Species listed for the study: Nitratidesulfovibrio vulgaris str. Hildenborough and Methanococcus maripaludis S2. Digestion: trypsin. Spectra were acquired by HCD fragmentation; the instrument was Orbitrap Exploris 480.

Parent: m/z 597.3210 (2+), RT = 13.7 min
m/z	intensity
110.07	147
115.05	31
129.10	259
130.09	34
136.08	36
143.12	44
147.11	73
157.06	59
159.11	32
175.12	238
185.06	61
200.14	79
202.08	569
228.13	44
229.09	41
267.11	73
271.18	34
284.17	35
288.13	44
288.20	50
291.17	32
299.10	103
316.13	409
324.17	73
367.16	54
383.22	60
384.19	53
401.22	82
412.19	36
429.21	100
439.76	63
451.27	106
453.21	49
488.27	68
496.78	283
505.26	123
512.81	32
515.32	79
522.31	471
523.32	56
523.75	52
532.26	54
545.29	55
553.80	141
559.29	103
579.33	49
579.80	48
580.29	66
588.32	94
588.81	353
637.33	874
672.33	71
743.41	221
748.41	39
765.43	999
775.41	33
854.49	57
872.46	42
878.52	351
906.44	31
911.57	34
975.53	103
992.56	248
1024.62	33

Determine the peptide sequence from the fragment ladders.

Taking the precursor at m/z 597.3210 with its charge of 2+, we get a neutral mass of 1192.627 Da.

y series, C-terminal end first, starting from the mass of water plus a proton (19.018):
y1 175.12: +156.10 = R
y2 288.20: +113.08 = L/I
y3 451.27: +163.07 = Y
y4 522.31: +71.04 = A
y5 637.33: +115.02 = D
y6 765.43: +128.10 = K
y7 878.52: +113.09 = L/I
y8 992.56: +114.04 = N
Intact peptide (MH+) less the final y ion: 201.07 = perhaps N + S (order unknown)

b ions, from the N-terminus, starting at a proton (1.007):
b2 202.08: +201.07 = perhaps N + S (order unknown)
b3 316.13: +114.05 = N
b4 429.21: +113.08 = L/I
b6 672.33: +243.12 = perhaps D + K, or G + W, or R + S (order unknown)
b8 906.44: +234.11 = perhaps A + Y, or F + S, or H + P (order unknown)
From the last b ion to the whole peptide (MH+, less water): 269.18 = perhaps L/I + R (order unknown)

Combined: [201.07]NLKDAYLR. These steps give only the mass of each gap. L = Leu or Ile.

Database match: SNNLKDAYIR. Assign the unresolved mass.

201.07 = SN (calculated 201.075)
Calculated mass 1192.620 Da; observed 1192.627 Da.

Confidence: firm, 99%
Peak annotations:
  136.08 immonium Y
  175.12 y1
  185.06 b2-NH3
  200.14 int NL-CO
  202.08 b2
  228.13 int NL
  229.09 int NN
  271.18 y2-NH3
  288.13 a3
  288.20 y2
  299.10 b3-NH3
  316.13 b3
  383.22 y6++
  401.22 a4
  412.19 b4-NH3
  429.21 b4
  439.76 y7++
  451.27 y3
  488.27 y8-NH3++
  496.78 y8++
  522.31 y4
  545.29 y9-NH3++
  553.80 y9++
  588.32 precursor-H2O++
  588.81 precursor-NH3++
  637.33 y5
  672.33 b6
  748.41 y6-NH3
  765.43 y6
  878.52 y7
  906.44 b8
  975.53 y8-NH3
  992.56 y8
Probably mixed in: SVHEPMPTGIK, 2+, precursor 598.31. Ions: y1 147.11, b3 324.17, y5 515.32, y7 743.41, y8 872.46